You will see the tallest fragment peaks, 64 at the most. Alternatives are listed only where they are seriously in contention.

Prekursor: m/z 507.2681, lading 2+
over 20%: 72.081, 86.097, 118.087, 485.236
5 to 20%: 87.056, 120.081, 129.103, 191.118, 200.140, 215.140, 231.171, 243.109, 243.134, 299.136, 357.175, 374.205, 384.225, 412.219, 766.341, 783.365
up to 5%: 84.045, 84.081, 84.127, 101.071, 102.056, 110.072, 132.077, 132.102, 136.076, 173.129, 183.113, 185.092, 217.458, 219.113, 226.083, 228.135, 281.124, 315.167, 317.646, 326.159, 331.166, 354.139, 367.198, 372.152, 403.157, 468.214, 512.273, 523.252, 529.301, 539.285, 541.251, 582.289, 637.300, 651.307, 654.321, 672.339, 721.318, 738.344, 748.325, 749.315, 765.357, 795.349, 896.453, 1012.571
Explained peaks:
mz,ion
118.087,y1
231.171,y2
529.301,y5
243.134,b2
357.175,b3
485.236,b4
582.289,b5
783.365,b7
896.453,b8
512.273,y5-NH3
468.214,b4-NH3
651.307,b6-H2O
765.357,b7-H2O
766.341,b7-NH3
215.140,a2
185.092,int PS
200.140,int NI-CO
228.135,int NI
243.109,int NQ
281.124,int PSN-H2O
299.136,int PSN
315.167,int SNI
354.139,int ENQ-H2O
372.152,int ENQ
412.219,int PSNI
72.081,imm V
84.045,imm E-H2O
86.097,imm L/I
87.056,imm N
101.071,imm Q
102.056,imm E
Peptide call: LENQPSNIV
ID confidence: almost certain
Mods: none | Chemical formula: C43H72N12O16 | Error: +2.7 ppm | Matched intensity: 75% | Organism: Homo sapiens | Order not shown by the fragments: L1-E2, S6-N7

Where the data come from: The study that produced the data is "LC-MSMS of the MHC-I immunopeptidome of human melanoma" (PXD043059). Source organism: Homo sapiens. The sample: extract: MHC class I immunoprecipitated peptides. The peptides were analyzed without enzymatic digestion. Instrument | orbitrap.